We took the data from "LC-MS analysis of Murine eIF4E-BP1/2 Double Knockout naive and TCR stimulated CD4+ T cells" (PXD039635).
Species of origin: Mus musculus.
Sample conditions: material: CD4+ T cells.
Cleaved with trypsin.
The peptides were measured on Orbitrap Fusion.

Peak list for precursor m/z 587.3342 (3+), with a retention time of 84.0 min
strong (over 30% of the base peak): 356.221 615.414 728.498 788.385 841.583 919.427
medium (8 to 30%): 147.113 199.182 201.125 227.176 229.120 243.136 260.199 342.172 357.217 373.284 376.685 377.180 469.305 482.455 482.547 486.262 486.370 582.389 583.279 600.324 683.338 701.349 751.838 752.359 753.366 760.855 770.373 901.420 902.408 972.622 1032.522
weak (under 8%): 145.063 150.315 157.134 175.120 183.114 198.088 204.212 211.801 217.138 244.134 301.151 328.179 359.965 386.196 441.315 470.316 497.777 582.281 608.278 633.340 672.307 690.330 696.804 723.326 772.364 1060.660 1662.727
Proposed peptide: KEVENTSMILELIIK 0.99
Modifications: none | Calculated monoisotopic mass: 1758.9801 Da | Mass error: +0.4 ppm | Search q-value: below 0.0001 | From protein: GTPase IMAP family member 4 (Gimap4, Q99JY3) | Position in protein: 299-313 | Organism: Mus musculus | Measured neutral mass: 1758.981 Da
Identified fragments: y6 728.498, b8 919.427, y7 841.583, y5 615.414, b7 788.385, internal-ILE 356.221, internal-ILEL 469.305, y8 972.622, b7-H2O 770.373, y2 260.199, internal-LE 243.136, y4 486.370, y1 147.113, internal-IL-CO 199.182, b6 701.349, b6-H2O 683.338, internal-EV-CO 201.125, b8-H2O 901.420, y3 373.284, b3 357.217, internal-IL 227.176, b8-NH3 902.408, b9 1032.522, b5-NH3 583.279, b4 486.262, b6-H2O++ 342.172, internal-EV 229.120